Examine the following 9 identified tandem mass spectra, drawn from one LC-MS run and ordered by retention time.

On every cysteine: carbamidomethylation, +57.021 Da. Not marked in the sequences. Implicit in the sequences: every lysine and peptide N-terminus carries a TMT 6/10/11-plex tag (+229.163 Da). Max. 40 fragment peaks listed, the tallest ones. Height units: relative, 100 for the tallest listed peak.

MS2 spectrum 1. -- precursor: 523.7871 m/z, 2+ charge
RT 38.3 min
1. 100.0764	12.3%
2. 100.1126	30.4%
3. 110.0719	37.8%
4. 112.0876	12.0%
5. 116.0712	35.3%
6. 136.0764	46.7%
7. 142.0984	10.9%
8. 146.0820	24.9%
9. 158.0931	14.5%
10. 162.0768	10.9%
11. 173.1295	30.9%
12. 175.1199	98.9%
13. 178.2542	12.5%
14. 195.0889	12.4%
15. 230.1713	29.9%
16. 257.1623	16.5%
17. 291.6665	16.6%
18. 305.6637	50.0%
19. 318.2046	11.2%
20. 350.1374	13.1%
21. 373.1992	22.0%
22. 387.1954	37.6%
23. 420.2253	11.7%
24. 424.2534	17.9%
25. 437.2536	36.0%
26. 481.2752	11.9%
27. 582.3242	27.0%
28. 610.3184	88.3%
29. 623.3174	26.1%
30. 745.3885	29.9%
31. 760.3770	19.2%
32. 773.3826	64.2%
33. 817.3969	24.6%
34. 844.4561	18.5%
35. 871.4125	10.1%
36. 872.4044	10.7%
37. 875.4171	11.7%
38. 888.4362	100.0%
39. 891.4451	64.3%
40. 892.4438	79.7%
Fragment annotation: 175.12 [y1+], 437.25 [y3+], 623.32 [y5+], 760.38 [y6+], 424.25 [b2+], 481.28 [b3+], 610.32 [b4+], 305.66 [b4++], 773.38 [b5+], 387.20 [b5++], 158.09 [y1-NH3+], 257.16 [y2-NH3+], 420.23 [y3-NH3+], 582.32 [a4+], 745.39 [a5+], 195.09 [internal HG], 350.14 [internal GEY], 110.07 [imm H], 112.09 [imm R-NH3], 136.08 [imm Y], 230.17 [cleaved tag]
Peptide call: GHGEYVR
Probability correct: 0.99
Molecular formula: C43[13C]4H72N13[15N]O13; Precursor mass error: +8.5 ppm; Protein match: allantoinase (Dhaf_1178, B8G121); Position in protein: 443-449; Taxon: Desulfitobacterium hafniense

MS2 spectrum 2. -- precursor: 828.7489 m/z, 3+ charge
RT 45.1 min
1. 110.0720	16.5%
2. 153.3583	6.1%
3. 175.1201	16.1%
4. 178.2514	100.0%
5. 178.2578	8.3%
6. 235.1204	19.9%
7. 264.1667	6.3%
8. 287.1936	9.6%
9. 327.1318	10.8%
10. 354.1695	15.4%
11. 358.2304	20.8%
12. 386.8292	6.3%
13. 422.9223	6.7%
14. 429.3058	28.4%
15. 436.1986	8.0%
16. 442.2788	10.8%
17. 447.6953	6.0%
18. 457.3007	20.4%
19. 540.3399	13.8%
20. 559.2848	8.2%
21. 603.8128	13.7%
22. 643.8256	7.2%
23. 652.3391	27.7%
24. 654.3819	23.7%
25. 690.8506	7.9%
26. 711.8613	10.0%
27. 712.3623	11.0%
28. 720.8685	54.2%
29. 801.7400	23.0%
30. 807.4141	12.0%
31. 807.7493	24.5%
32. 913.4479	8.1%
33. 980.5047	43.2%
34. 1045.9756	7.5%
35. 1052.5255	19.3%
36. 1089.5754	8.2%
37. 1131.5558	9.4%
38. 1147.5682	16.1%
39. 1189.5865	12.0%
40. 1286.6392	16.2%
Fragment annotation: 175.12 [y1+], 442.28 [y4+], 603.81 [y12++], 652.34 [y13++], 720.87 [y14++], 287.19 [b1+], 358.23 [b2+], 457.30 [b3+], 1052.53 [y11-NH3+], 1189.59 [y12-NH3+], 1286.64 [y13-NH3+], 643.83 [y13-NH3++], 711.86 [y14-H2O++], 712.36 [y14-NH3++], 540.34 [b4-CH4SO+], 654.38 [b5-CH4SO+], 980.50 [b8-CH4SO+], 429.31 [a3+], 807.41 [p-CH4SO+++], 235.12 [internal HP], 327.13 [internal PND], 110.07 [imm H], 807.75 [p-CH4SO+++ isotope]
Peptide call: GAVM(ox)NPNDHPHGGGEGRNPIGR
Probability correct: 0.90
Molecular formula: C99[13C]4H163N36[15N]O33S; Precursor mass error: +8.4 ppm; Protein match: Large ribosomal subunit protein uL2 (rplB, B8G1W9); Position in protein: 222-243; Taxon: Desulfitobacterium hafniense

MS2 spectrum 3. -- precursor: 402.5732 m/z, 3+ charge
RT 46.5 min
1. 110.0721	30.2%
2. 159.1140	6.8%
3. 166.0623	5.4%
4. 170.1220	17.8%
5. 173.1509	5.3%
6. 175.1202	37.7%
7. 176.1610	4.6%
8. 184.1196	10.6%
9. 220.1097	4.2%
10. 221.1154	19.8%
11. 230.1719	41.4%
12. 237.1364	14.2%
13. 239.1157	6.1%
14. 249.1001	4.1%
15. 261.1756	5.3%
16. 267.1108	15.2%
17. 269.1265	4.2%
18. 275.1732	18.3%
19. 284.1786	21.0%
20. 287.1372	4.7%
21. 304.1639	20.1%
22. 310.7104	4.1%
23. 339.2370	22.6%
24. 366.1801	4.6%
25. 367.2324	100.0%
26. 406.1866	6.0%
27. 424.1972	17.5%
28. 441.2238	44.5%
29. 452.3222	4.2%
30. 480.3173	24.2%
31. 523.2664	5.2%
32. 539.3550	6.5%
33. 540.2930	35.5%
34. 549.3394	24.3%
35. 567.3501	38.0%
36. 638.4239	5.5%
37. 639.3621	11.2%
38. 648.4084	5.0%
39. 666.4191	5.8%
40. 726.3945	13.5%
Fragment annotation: 175.12 [y1+], 304.16 [y2+], 441.22 [y3+], 221.12 [y3++], 540.29 [y4+], 639.36 [y5+], 726.39 [y6+], 367.23 [b1+], 184.12 [b1++], 480.32 [b2+], 567.35 [b3+], 284.18 [b3++], 666.42 [b4+], 287.14 [y2-NH3+], 424.20 [y3-NH3+], 523.27 [y4-NH3+], 549.34 [b3-H2O+], 275.17 [b3-H2O++], 648.41 [b4-H2O+], 339.24 [a1+], 452.32 [a2+], 539.36 [a3+], 638.42 [a4+], 237.14 [internal VH], 239.12 [internal HE-CO], 249.10 [internal HE-H2O], 267.11 [internal HE], 366.18 [internal VHE], 110.07 [imm H], 230.17 [cleaved tag]
Peptide call: HLSVVHER
Probability correct: 0.99
Molecular formula: C50[13C]4H89N16[15N]O14; Precursor mass error: +8.1 ppm; Protein match: Flagellar assembly protein FliH (Dhaf_4148, B8FTR4); Position in protein: 36-43; Taxon: Desulfitobacterium hafniense

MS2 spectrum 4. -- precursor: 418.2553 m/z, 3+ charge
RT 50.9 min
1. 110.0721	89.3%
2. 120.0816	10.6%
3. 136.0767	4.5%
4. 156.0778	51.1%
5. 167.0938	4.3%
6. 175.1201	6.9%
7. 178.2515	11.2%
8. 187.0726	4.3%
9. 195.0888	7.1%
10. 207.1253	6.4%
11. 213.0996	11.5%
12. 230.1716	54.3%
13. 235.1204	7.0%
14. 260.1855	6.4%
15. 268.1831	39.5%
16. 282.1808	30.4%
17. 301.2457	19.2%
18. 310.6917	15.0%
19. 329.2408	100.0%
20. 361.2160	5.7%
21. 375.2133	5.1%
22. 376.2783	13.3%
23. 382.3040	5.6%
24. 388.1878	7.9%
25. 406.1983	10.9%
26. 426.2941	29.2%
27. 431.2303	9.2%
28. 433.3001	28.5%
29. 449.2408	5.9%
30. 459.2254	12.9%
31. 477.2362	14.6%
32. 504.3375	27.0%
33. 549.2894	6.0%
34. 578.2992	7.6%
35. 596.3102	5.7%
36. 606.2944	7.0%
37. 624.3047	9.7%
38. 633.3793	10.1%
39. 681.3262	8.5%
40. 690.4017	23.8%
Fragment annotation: 376.28 [y1+], 433.30 [y2+], 504.34 [y3+], 633.38 [y4+], 690.40 [y5+], 329.24 [b1+], 426.29 [b2+], 282.18 [b3++], 310.69 [b4++], 375.21 [b5++], 301.25 [a1+], 167.09 [internal HG-CO], 187.07 [internal GE], 195.09 [internal HG], 207.13 [internal PH-CO], 235.12 [internal PH], 110.07 [imm H], 230.17 [cleaved tag]
Peptide call: VPHGEAGK
Probability correct: 0.99
Molecular formula: C50[13C]8H95N13[15N]2O15; Precursor mass error: +7.9 ppm; Protein match: DNA-directed RNA polymerase subunit beta (rpoB, B8G1V8); Position in protein: 781-788; Taxon: Desulfitobacterium hafniense

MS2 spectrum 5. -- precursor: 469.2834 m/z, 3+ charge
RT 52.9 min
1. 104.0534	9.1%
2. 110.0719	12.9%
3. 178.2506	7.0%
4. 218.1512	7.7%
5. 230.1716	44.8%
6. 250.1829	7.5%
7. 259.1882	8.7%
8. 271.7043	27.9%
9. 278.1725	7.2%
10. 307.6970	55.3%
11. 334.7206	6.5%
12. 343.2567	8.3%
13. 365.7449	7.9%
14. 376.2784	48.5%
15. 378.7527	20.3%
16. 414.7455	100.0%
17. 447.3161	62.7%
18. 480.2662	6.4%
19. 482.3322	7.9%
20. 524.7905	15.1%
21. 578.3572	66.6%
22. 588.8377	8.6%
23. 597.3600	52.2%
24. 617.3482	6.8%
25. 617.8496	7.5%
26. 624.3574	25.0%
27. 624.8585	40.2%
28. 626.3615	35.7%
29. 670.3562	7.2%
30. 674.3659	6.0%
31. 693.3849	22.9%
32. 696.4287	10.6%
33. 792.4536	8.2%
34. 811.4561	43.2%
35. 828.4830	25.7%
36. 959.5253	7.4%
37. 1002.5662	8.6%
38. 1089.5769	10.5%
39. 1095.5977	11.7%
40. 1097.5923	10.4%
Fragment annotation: 376.28 [y1+], 447.32 [y2+], 578.36 [y3+], 693.38 [y4+], 792.45 [y5+], 343.26 [b1+], 250.18 [b2++], 307.70 [b3++], 828.48 [b5+], 414.75 [b5++], 959.53 [b6+], 480.27 [b6++], 482.33 [b2-NH3+], 597.36 [b3-NH3+], 696.43 [b4-NH3+], 811.46 [b5-NH3+], 104.05 [imm M], 230.17 [cleaved tag]
Peptide call: IRDVDMAK
Probability correct: 0.99
Molecular formula: C55[13C]8H110N14[15N]2O17S; Precursor mass error: +8.5 ppm; Protein match: Flagellin (Dhaf_4189, B8FTV4); Position in protein: 344-351; Taxon: Desulfitobacterium hafniense

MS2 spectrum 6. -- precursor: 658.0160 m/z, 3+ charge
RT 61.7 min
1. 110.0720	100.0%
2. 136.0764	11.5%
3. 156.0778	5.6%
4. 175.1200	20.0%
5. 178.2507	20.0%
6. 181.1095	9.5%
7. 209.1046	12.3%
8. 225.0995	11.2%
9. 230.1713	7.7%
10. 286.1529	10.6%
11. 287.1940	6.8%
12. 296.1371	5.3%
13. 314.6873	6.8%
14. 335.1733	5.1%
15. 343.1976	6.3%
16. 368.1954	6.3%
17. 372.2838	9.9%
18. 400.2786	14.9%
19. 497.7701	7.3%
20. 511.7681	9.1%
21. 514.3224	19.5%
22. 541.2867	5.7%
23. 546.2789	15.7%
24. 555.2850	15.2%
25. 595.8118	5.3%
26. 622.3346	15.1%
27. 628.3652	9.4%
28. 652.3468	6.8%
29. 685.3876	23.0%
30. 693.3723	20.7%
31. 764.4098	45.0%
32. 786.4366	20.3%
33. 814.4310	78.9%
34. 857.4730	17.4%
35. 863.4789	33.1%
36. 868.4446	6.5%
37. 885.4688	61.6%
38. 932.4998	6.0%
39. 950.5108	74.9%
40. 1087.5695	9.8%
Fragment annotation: 175.12 [y1+], 622.33 [y5+], 693.37 [y6+], 764.41 [y7+], 863.48 [y8+], 950.51 [y9+], 1087.57 [y10+], 287.19 [b1+], 400.28 [b2+], 514.32 [b3+], 628.37 [b4+], 685.39 [b5+], 814.43 [b6+], 885.47 [b7+], 511.77 [b8++], 555.29 [b9++], 286.15 [y2-NH3+], 932.50 [y9-H2O+], 868.44 [b7-NH3+], 546.28 [b9-H2O++], 595.81 [b10-H2O++], 372.28 [a2+], 786.44 [a6+], 857.47 [a7+], 652.35 [p-NH3+++], 181.11 [internal AH-CO], 209.10 [internal AH], 225.10 [internal HS], 296.14 [internal AHS], 110.07 [imm H], 136.08 [imm Y], 230.17 [cleaved tag]
Peptide call: GINNGEAHSVAAGYVQR
Probability correct: 0.99
Molecular formula: C81[13C]4H135N26[15N]O27; Precursor mass error: +6.9 ppm; Protein match: Uncharacterized protein (Dhaf_3696, B8FR25); Position in protein: 62-78; Taxon: Desulfitobacterium hafniense

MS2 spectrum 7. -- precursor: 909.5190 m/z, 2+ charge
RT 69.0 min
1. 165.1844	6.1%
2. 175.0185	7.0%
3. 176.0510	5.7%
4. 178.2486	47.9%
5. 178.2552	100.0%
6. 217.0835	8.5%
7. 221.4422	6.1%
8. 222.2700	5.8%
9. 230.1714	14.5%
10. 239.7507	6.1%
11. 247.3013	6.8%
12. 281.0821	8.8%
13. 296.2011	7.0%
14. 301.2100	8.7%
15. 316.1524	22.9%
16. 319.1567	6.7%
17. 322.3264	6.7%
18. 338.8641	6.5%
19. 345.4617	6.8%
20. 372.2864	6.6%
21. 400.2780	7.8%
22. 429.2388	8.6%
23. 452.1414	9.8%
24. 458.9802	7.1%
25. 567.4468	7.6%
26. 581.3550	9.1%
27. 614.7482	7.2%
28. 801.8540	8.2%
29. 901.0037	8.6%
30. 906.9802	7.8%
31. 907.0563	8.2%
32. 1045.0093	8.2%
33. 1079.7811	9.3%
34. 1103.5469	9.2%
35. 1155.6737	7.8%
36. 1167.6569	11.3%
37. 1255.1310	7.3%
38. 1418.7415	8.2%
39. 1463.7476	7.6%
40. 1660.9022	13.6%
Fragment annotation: 581.36 [y5+], 1167.66 [y11+], 1418.74 [y13+], 301.21 [b1+], 400.28 [b2+], 372.29 [a2+], 901.00 [p-NH3++], 230.17 [cleaved tag]
Peptide call: AVNHSASLVEHLGVR
Probability correct: 0.90
Molecular formula: C76[13C]4H133N24[15N]O23; Precursor mass error: +6.8 ppm; Protein match: Methyl-accepting chemotaxis sensory transducer with Cache sensor (Dhaf_0079, B8FY43); Position in protein: 386-400; Taxon: Desulfitobacterium hafniense

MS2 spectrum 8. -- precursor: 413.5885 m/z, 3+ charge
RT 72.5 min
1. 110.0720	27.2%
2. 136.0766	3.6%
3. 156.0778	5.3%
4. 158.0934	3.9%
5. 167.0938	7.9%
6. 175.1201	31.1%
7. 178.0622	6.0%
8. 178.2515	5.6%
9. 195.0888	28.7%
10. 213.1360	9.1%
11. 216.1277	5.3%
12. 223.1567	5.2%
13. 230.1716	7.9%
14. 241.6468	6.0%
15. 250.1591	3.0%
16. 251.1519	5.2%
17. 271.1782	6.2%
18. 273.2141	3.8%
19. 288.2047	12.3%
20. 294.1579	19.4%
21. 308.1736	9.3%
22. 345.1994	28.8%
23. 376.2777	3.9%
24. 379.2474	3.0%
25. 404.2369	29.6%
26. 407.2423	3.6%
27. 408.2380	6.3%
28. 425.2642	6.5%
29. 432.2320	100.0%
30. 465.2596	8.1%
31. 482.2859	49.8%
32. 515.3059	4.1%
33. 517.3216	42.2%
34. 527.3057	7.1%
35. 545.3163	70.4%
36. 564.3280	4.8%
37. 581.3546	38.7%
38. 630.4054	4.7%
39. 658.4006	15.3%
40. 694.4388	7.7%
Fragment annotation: 175.12 [y1+], 288.20 [y2+], 425.26 [y3+], 213.14 [y3++], 482.29 [y4+], 241.65 [y4++], 581.35 [y5+], 694.44 [y6+], 345.20 [b1+], 432.23 [b2+], 545.32 [b3+], 658.40 [b4+], 158.09 [y1-NH3+], 271.18 [y2-NH3+], 408.24 [y3-NH3+], 465.26 [y4-NH3+], 564.33 [y5-NH3+], 527.31 [b3-H2O+], 404.24 [a2+], 517.32 [a3+], 630.41 [a4+], 167.09 [internal GH-CO], 195.09 [internal GH], 223.16 [internal HL-CO], 251.15 [internal HL], 294.16 [internal VGH], 308.17 [internal GHL], 407.24 [internal IVGH], 110.07 [imm H], 230.17 [cleaved tag]
Peptide call: DSIIVGHLR
Probability correct: 0.99
Molecular formula: C52[13C]4H96N15[15N]O15; Precursor mass error: +7.3 ppm; Protein match: Uncharacterized protein (Dhaf_0819, B8FWZ6); Position in protein: 405-413; Taxon: Desulfitobacterium hafniense

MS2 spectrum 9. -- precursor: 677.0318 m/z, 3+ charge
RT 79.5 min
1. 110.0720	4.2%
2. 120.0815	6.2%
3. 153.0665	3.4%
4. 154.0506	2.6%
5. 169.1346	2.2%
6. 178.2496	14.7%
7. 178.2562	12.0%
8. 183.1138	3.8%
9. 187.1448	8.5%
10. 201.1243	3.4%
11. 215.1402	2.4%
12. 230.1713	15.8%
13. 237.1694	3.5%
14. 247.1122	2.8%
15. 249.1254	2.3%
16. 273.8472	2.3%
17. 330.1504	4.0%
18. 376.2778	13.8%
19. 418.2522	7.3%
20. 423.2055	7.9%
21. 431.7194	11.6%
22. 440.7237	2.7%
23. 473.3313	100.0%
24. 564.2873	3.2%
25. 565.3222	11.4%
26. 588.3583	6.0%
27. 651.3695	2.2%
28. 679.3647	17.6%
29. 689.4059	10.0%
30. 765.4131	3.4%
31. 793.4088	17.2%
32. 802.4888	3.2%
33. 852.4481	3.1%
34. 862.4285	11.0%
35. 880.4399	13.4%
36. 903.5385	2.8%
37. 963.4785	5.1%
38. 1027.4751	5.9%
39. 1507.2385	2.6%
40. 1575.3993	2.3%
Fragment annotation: 376.28 [y1+], 473.33 [y2+], 237.17 [y2++], 588.36 [y3+], 689.41 [y4+], 802.49 [y5+], 903.54 [y6+], 418.25 [b2+], 565.32 [b3+], 679.36 [b4+], 793.41 [b5+], 880.44 [b6+], 1027.48 [b7+], 862.43 [b6-H2O+], 963.48 [b7-CH4SO+], 651.37 [a4+], 765.41 [a5+], 852.45 [a6+], 183.11 [internal VT-H2O], 187.14 [internal TI-CO], 201.12 [internal VT], 215.14 [internal TI], 247.11 [internal M(ox)V], 249.13 [internal TF], 120.08 [imm F], 230.17 [cleaved tag]
Peptide call: STFNNSM(ox)VTITDPK
Probability correct: 0.99
Molecular formula: C82[13C]8H147N19[15N]2O29S; Precursor mass error: +6.5 ppm; Protein match: Small ribosomal subunit protein uS11 (rpsK, B8G1Z2); Position in protein: 25-38; Taxon: Desulfitobacterium hafniense

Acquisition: The sample is from Desulfitobacterium hafniense DCB-2. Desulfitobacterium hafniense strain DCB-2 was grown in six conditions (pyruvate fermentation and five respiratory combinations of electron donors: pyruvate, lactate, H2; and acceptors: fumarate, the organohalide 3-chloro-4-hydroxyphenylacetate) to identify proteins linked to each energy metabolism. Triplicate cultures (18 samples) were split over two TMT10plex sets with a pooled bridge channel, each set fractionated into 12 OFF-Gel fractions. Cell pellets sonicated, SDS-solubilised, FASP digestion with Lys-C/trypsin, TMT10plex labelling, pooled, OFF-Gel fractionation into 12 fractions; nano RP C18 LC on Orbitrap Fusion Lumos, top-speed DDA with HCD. The sample: strain: DCB-2; material: cells; extract: OFF-Gel peptide fraction; fraction: 10. Digestion was done with trypsin. Instrument: Orbitrap Fusion Lumos; fragmentation: HCD.